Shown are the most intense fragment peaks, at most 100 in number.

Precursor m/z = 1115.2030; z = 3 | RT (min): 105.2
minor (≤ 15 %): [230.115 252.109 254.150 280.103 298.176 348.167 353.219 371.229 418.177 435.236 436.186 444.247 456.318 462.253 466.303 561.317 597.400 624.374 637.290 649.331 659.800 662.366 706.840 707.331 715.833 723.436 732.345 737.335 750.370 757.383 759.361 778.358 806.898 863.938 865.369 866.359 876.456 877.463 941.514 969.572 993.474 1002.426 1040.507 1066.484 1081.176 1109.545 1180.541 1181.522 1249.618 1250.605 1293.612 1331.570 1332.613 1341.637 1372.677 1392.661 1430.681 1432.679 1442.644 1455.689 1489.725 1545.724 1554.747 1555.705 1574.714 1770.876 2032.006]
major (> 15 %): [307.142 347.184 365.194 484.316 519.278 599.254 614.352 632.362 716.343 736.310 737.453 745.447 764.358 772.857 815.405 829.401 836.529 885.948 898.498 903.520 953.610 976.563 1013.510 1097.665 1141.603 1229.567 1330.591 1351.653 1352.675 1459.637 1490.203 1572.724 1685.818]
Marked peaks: 772.86 (b14^2); 365.19 (b3); 829.40 (b15^2); 307.14 (y2); 1572.72 (y12); 1459.64 (y11); 736.31 (y5); 347.18 (b3-18); 1685.82 (y13); 885.95 (b16^2); 764.36 (b14-17^2); 1141.60 (b10); 1330.59 (y10); 898.50 (b8); 599.25 (y4); 1229.57 (y9); 1013.51 (b9); 1489.73 (y25^2); 865.37 (y6); 1770.88 (b16); 1002.43 (y7); 649.33 (b12-18^2); 462.25 (b4); 561.32 (b5); 1332.61 (y22-17^2); 993.47 (y25^3); 1372.68 (b24^2); 715.83 (b13^2); 1555.71 (y12-17); 1430.68 (b13); 1432.68 (y24-17^2); 706.84 (b13-18^2); 778.36 (y12-17^2); 435.24 (int. HPVT); 436.19 (y3); 418.18 (y3-18); 707.33 (b13-17^2); 348.17 (b3-17); 298.18 (int. PVT); 252.11 (int. NH); 662.37 (b6)
Ranking:
1. LNHPVTHVDQSSDNIIIETLNHEHYEC(+57.02)K with an M+1 precursor - fairly confident, 90%
Modified residues: carbamidomethylation on C27
Theoretical neutral mass: 3341.5735 Da
Bond coverage: 20 of 27
Source protein: Amine oxidase [flavin-containing] A (MAOA, P21397)
Residues: 240-267
Organism: Homo sapiens
Precursor neutral mass: 3342.587 Da (M+1 peak)
Order taken from the database: L1-H3, H7-V8, S11-D13, L20-N21, C27-K28

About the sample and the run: Sample source (organism): Homo sapiens. The sample: material: colon mucosa biopsy; clinical group: rheumatoid arthritis, gastrointestinal healthy; method: label-free LC-MS/MS, Q Exactive Plus, positive DDA. The enzyme used for digestion was trypsin. MS/MS fragmentation: HCD.